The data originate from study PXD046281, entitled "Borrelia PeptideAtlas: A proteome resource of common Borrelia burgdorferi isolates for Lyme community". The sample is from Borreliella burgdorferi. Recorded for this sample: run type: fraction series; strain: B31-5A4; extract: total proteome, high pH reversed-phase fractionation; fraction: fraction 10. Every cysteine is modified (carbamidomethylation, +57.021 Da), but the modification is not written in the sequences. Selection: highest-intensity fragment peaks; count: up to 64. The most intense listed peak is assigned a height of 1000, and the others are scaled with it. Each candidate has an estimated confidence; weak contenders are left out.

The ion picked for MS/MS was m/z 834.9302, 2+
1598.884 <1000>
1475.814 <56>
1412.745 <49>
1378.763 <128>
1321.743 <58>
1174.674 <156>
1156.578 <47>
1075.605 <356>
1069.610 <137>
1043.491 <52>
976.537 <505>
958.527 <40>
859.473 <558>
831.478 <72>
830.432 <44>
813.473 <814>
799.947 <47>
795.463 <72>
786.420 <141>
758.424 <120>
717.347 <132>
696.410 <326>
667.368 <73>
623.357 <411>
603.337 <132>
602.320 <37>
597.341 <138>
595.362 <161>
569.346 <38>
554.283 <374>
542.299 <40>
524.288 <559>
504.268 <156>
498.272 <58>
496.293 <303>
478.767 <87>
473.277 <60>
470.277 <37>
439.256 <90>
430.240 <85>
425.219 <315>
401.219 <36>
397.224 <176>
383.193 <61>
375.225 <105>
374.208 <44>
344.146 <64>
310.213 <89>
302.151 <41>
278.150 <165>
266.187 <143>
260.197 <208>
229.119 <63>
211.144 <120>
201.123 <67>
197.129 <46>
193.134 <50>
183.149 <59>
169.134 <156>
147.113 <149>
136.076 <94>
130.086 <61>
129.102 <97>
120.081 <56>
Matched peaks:
mz,ion
147.11,y(1) +K
260.20,y(2) +I
375.23,y(3) +D
504.27,y(4) +E
603.34,y(5) +V
813.47,y(7) +PL
211.14,b(2) +LP
129.10,y(1)-18
130.09,y(1)-17
795.46,y(7)-18
193.13,b(2)-18
397.22,b(4)-18
496.29,b(5)-18
595.36,b(6)-18
183.15,a(2)
302.15,internal PGF
310.21,internal PLV
344.15,internal VED
401.22,internal PGFV
439.26,internal PLVE
554.28,internal PLVED
667.37,internal PLVEDI
120.08,imm. F
136.08,imm. Y
Putative peptide: LPGFVVY[+79.9663]PLVEDIK (prob. 0.99)
Precursor mass error: -7.0 ppm | Observed mass: 1667.846 Da | Residues the ladder does not order: L1-P2, G3-Y7, P8-L9